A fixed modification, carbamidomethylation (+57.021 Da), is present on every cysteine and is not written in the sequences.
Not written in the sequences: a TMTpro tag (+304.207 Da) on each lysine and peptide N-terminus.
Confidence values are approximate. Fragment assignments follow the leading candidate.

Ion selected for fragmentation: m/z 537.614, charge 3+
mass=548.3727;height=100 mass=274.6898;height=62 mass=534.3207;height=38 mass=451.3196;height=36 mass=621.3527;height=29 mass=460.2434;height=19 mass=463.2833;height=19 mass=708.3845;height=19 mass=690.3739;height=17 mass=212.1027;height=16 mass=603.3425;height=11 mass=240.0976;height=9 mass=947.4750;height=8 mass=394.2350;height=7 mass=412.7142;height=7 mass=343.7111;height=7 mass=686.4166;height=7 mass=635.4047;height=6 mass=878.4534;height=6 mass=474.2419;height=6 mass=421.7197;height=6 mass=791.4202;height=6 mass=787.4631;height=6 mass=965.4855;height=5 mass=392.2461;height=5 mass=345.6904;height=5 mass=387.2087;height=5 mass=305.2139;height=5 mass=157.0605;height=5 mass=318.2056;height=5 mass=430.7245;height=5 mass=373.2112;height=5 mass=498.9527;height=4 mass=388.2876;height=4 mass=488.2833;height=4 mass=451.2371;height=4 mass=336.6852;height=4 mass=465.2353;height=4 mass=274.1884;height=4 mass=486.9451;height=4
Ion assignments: 451.3196 [y1+ +K]; 548.3727 [y2+ +P]; 274.6898 [y2++]; 635.4047 [y3+ +S]; 318.2056 [y3++]; 392.2461 [b1+ +S]; 463.2833 [b2+ +A]; 534.3207 [b3+ +A]; 621.3527 [b4+ +S]; 708.3845 [b5+ +S]; 603.3425 [b4-H2O+]; 690.3739 [b5-H2O+]; 791.4202 [b6-H2O+]; 878.4534 [b7-H3PO4+]; 965.4855 [b8-H3PO4+]; 305.2139 [tag ion]
Peptide candidates:
- SAASSTS(ph)SPK (confidence 60%)
- SAASST(ph)SSPK (confidence 25%)
- SAASS(ph)TSSPK (confidence 10%)
Protein match: Myristoylated alanine-rich C-kinase substrate (MARCKS, P29966)
Protein positions: 128-137
Observed mass: 1609.820 Da

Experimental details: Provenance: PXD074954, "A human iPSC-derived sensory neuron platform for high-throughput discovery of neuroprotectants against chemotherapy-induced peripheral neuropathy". organism=Homo sapiens. Sample conditions: run type: fraction series; extract: Fe-NTA phosphopeptide enrichment; fraction: 20. Digestion enzyme: trypsin. Instrument: Orbitrap Ascend (fragmentation by HCD).